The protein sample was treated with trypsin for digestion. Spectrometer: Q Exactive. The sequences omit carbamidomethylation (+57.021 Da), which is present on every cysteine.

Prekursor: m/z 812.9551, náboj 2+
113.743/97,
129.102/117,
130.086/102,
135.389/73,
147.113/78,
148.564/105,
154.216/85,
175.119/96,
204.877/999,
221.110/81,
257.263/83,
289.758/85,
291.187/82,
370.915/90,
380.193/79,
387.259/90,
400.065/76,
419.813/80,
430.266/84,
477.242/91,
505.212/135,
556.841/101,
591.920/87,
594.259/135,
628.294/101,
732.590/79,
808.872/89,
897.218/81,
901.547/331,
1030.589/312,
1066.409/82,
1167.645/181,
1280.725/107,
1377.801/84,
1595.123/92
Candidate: KSEIHEIVLVGGSTR (0.90)
Chemical formula: C70H121N21O23
Theoretical neutral mass: 1623.8944 Da
Cleavages seen: 6 of 14
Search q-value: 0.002
Peak annotations:
mz,ion
175.119,y1
380.193,internal EIH
477.242,y5
901.547,y9
1030.589,y10
1167.645,y11
1280.725,y12